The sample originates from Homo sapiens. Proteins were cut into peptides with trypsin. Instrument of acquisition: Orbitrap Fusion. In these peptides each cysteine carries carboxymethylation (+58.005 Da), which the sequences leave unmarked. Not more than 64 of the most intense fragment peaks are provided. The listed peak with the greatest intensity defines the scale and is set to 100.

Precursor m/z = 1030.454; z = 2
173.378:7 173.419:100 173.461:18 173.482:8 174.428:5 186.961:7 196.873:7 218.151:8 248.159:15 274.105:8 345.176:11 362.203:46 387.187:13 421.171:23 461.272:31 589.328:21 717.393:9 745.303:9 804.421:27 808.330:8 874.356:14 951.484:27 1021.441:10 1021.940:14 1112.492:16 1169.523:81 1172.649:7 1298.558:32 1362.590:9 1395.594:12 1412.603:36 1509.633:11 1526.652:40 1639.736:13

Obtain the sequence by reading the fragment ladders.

The 2+ precursor at m/z 1030.454 corresponds to a neutral mass of 2058.893 Da.

y ions in order from the C-terminus, measured from water plus a proton (19.018):
y2 248.159: +229.141 = a gap that fits K + T (order open)
y3 362.203: +114.044 = N
y4 461.272: +99.069 = V
y5 589.328: +128.056 = Q
y6 717.393: +128.065 = Q
y7 804.421: +87.028 = S
y8 951.484: +147.063 = F
y9 1112.492: +161.008 = C(+58.01)
y10 1169.523: +57.031 = G
y11 1298.558: +129.035 = E
y12 1412.603: +114.045 = N
y13 1526.652: +114.049 = N
y14 1639.736: +113.084 = L/I
Gap between the last y ion and the whole peptide (MH+): 420.16 = a stretch that the mass alone does not identify

Together the steps give [420.16 Da]LNNEGCFSQQVN[229.141 Da], with each open stretch written as its mass. L is written for L/I.

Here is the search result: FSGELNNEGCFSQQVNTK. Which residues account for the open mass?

FSGE accounts for the 420.16 gap (calc. 420.164).
TK accounts for the 229.141 gap (calc. 229.143).
The peptide's calculated mass is 2058.895 Da.

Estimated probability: 99%
Assignments: y2 248.159, internal SGE 274.105, y3-NH3 345.176, y3 362.203, internal SGEL 387.187, b4 421.171, y4 461.272, y5 589.328, y6 717.393, b7-NH3 745.303, y7 804.421, b8-NH3 874.356, y8 951.484, p-H2O++ 1021.441, p-NH3++ 1021.940, y9 1112.492, y10 1169.523, y11 1298.558, y12-NH3 1395.594, y12 1412.603, y13-NH3 1509.633, y13 1526.652, y14 1639.736